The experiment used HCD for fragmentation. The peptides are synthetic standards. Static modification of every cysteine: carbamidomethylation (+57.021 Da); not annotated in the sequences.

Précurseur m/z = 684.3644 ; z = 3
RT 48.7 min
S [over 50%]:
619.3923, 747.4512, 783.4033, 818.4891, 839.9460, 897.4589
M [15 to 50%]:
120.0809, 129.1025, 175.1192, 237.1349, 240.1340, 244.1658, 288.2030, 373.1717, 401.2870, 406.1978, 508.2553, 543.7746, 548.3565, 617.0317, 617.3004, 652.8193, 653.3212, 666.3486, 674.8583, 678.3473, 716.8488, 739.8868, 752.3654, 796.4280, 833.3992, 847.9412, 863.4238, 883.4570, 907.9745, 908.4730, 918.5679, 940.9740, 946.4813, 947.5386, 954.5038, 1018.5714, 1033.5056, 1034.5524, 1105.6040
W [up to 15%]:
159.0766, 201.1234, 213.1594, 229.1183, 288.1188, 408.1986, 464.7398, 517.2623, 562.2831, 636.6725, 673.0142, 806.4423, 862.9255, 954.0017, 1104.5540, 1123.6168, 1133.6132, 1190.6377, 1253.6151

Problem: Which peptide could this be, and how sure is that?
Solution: {"VHPPMPSSLSAEAQAFLLR": "confident, 99%"}

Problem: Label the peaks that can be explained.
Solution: imm F at 120.0809, internal SA at 159.0766, y1 at 175.1192, internal SL at 201.1234, b2 at 237.1349, internal SAE at 288.1188, y2 at 288.2030, y3 at 401.2870, b8-18^2 at 408.1986, b9-18^2 at 464.7398, b10-18^2 at 508.2553, b10^2 at 517.2623, b11-18^2 at 543.7746, y4 at 548.3565, b5 at 562.2831, b12^2 at 617.3004, y5 at 619.3923, b13^2 at 652.8193, b13^2 13C at 653.3212, b14^2 at 716.8488, y6 at 747.4512, b15^2 at 752.3654, y7 at 818.4891, b8 at 833.3992, y17^2 at 907.9745, y17^2 13C at 908.4730, b9 at 946.4813, y8 at 947.5386, y9 at 1018.5714, b10 at 1033.5056, b11 at 1104.5540, y10 at 1105.6040

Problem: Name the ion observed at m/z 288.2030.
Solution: At m/z 288.2030: y2, corresponding to the last 2 residues (LR), charge 1+.

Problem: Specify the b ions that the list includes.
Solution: b2, b5, b8, b9, b10, b11, b12, b13, b14 and b15.

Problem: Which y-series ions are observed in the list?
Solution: y1, y2, y3, y4, y5, y6, y7, y8, y9, y10 and y17.

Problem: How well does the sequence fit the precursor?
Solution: Calculated m/z: 684.3629; error: +2.1 ppm.